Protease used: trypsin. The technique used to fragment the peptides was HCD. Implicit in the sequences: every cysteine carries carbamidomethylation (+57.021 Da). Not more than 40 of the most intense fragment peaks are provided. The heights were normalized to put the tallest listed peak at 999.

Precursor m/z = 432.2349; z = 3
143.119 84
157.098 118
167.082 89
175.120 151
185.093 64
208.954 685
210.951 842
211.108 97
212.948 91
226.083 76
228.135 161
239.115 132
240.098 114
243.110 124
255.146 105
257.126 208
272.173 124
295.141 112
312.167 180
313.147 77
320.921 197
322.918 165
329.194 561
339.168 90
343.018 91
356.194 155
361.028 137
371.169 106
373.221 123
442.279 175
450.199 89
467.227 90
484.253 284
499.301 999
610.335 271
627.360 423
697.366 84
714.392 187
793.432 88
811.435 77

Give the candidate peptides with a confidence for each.
#1 LNQQPSQGLGPR	very high

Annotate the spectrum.
int PS-CO 157.098, int PS-H2O 167.082, y1 175.120, int PS 185.093, b2-NH3 211.108, b2 228.135, int NQ 243.110, y2-NH3 255.146, int QQ 257.126, y2 272.173, y3-NH3 312.167, y3 329.194, b3-NH3 339.168, b3 356.194, int NQQ 371.169, y4 442.279, b4-NH3 467.227, b4 484.253, y5 499.301, y6-NH3 610.335, y6 627.360, y7-NH3 697.366, y7 714.392, y8-H2O 793.432

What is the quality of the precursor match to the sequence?
The error is +3.0 ppm relative to the theoretical m/z of 432.2336.

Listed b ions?
b2, b3 and b4.

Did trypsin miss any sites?
It has none.

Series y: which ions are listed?
y1, y2, y3, y4, y5, y6 and y7.